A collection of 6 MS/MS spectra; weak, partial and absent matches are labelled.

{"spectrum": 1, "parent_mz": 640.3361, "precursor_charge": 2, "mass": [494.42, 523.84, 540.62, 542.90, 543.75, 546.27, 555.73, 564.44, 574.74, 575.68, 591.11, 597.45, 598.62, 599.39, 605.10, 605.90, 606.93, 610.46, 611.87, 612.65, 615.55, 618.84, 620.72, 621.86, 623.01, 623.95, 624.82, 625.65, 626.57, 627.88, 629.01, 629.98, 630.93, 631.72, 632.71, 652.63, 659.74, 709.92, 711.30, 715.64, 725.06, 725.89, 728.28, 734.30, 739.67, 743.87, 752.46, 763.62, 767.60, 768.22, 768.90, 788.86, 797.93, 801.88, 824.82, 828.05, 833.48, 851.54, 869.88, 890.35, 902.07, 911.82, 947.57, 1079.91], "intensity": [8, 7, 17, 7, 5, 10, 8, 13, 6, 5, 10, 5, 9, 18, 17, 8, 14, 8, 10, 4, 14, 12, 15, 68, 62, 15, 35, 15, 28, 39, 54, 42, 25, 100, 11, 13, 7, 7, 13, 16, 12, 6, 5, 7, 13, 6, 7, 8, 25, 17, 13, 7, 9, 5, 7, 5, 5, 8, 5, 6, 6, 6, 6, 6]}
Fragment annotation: -
Ranked matches: none found

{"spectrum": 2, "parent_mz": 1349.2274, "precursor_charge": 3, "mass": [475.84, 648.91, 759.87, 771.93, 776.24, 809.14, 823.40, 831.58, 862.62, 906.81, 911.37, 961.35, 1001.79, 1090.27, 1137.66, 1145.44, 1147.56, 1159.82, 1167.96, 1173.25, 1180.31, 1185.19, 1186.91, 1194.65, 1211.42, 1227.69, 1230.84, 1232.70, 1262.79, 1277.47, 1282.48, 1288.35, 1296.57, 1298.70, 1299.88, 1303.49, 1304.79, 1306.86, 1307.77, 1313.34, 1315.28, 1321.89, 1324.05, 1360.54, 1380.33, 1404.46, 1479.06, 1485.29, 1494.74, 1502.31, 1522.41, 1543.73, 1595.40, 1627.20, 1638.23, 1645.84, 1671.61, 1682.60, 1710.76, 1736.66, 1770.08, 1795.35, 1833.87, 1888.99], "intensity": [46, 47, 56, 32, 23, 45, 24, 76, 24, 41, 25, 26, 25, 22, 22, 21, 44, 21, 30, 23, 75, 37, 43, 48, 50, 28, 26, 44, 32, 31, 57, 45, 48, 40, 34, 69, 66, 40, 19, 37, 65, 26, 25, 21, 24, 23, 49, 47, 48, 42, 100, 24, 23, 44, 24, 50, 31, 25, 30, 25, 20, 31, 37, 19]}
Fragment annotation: -
Ranked matches: no peptide assigned

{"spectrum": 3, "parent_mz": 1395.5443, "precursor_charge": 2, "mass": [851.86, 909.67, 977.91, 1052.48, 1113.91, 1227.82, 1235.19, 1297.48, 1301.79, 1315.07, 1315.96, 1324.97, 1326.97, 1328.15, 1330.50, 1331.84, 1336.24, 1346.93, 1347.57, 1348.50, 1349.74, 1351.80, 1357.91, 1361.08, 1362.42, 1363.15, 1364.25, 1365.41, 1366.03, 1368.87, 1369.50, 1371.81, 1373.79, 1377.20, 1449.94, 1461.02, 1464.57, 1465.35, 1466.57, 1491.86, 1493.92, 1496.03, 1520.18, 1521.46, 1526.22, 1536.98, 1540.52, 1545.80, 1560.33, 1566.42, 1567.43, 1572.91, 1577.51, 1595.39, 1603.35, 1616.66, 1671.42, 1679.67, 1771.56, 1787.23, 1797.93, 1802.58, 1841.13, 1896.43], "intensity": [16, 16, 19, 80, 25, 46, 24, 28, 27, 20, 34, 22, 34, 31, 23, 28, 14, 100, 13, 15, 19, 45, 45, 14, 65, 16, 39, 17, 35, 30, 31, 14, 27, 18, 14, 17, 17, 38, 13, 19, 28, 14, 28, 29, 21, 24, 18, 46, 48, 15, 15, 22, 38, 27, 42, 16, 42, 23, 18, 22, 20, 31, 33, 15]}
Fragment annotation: -
Ranked matches: not identified

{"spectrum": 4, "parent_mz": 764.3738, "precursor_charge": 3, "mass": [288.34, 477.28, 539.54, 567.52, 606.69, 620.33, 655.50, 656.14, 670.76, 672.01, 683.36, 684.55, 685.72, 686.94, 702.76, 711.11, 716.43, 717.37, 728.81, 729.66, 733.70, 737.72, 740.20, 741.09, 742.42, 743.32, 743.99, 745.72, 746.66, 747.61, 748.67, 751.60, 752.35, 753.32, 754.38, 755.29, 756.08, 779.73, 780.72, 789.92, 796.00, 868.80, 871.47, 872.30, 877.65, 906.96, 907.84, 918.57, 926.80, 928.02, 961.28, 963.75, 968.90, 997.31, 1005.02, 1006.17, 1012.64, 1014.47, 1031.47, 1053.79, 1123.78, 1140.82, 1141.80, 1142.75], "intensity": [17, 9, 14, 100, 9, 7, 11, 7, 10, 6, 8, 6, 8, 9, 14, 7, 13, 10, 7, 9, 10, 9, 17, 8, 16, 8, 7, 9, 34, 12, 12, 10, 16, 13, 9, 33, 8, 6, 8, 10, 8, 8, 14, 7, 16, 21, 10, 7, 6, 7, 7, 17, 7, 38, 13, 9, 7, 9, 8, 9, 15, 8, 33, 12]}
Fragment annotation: -
Ranked matches: no reliable match

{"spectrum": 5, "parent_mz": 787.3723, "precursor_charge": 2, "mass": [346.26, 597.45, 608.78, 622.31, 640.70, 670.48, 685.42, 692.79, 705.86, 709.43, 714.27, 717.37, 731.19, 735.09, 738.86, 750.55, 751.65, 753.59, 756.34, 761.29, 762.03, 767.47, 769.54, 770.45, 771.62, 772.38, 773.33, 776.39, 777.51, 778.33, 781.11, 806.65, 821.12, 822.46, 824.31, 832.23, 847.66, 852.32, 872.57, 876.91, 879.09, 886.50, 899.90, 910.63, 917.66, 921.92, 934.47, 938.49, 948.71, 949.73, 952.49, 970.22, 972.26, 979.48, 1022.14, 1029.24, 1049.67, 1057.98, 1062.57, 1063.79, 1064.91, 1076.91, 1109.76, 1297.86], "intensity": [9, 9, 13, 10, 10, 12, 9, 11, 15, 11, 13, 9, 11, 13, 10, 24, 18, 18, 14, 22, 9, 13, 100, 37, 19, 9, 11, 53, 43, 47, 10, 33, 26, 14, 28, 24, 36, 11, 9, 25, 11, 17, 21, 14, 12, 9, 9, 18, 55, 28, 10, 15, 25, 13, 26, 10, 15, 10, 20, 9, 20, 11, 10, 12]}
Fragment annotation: -
Ranked matches: unassigned

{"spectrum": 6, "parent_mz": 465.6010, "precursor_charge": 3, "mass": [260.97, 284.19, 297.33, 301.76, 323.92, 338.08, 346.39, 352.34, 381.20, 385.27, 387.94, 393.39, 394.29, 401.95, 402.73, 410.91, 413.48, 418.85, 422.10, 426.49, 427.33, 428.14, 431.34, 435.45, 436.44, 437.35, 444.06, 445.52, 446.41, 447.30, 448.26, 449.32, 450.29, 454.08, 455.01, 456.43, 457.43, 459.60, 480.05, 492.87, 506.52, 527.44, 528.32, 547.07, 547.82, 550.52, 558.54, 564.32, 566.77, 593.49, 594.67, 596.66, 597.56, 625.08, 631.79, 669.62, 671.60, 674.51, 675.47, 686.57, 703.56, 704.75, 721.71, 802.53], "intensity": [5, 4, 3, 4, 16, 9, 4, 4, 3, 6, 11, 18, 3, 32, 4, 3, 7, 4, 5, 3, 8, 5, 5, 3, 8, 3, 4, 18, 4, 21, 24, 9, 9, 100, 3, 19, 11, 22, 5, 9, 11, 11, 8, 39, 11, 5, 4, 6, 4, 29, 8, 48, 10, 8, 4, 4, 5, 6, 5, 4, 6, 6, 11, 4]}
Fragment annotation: -
Ranked matches: unknown

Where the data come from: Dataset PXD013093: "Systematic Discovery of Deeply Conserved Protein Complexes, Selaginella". The sample was taken from Selaginella moellendorffii. The digest was prepared with trypsin. Acquired on Orbitrap Fusion Lumos. Fragments were measured at unit resolution, so match them within 0.5 m/z.